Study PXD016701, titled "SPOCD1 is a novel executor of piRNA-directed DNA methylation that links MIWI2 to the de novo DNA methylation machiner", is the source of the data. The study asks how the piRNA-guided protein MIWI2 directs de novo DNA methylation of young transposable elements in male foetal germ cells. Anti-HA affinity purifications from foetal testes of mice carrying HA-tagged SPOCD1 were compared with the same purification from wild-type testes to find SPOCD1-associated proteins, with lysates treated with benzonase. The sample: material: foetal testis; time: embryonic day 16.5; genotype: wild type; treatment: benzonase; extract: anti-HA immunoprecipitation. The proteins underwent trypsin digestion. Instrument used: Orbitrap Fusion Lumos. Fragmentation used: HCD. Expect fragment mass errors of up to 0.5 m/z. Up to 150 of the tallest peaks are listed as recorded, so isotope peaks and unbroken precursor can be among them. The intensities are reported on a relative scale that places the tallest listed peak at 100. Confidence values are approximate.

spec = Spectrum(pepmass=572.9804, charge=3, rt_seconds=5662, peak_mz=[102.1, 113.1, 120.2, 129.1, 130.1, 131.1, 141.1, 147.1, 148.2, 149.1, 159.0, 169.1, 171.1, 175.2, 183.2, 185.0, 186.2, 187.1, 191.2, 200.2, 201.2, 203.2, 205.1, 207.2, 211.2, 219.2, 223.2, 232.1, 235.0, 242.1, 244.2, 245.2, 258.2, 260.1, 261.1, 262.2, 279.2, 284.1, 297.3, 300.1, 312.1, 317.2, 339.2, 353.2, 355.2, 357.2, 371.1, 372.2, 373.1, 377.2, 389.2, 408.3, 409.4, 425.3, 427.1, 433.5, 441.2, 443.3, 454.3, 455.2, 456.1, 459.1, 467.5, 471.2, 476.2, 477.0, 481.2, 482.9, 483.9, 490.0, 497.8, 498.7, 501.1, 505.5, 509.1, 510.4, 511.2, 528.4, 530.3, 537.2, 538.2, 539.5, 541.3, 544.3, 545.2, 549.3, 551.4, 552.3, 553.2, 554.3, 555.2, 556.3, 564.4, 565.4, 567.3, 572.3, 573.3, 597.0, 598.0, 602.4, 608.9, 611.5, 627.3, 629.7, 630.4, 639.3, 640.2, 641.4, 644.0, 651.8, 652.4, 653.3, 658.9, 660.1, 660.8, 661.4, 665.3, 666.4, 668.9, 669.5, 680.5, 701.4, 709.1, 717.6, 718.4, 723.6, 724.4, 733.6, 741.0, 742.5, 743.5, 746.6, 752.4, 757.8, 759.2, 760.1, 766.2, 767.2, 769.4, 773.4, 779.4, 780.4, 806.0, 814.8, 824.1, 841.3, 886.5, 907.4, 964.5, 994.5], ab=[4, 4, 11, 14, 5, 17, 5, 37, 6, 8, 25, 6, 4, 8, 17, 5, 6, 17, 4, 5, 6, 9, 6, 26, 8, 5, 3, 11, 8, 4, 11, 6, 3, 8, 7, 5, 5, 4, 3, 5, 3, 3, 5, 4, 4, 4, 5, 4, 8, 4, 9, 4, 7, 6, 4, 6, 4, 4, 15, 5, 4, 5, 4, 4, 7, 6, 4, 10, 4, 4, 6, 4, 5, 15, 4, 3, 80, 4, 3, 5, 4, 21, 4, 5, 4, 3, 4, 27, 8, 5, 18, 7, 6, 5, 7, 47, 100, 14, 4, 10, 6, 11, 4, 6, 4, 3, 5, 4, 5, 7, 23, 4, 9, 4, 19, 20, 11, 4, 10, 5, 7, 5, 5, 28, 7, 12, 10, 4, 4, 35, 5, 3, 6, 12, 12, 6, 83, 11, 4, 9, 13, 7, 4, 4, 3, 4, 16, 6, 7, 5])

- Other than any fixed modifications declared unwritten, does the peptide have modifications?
  No.

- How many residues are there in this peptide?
  15 residues long.

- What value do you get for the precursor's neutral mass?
  1715.919 Da, obtained as 3 × (m/z − 1.00728).

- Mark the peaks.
  175.2 is y1 +R, 389.2 is y3 +TI, 552.3 is y4 +Y, 665.3 is y5 +I, 779.4 is y6 +N, 454.3 is y7++ +K, 964.5 is y8 +G, 482.9 is y8++, 539.5 is y9++ +I, 597.0 is y10++ +D, 660.8 is y11++ +Q, 717.6 is y12++ +L, 766.2 is y13++ +P, 511.2 is y13+++, 187.1 is b2 +DA, 284.1 is b3 +P, 640.2 is b6 +LQD, 159.0 is a2, 567.3 is p-H2O+++, 553.2 is y4 isotope, 666.4 is y5 isotope, 780.4 is y6 isotope

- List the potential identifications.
  DAPLQDIGKNIYTIR [confident, 99%]

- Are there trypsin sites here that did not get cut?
  Missed cleavages: 1; C-terminal to K9.

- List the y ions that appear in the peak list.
  y1, y3, y4, y5, y6, y7, y8, y9, y10, y11, y12 and y13.

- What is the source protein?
  RNA-binding protein NOB1 (Nob1, Q8BW10), residues 17 to 31.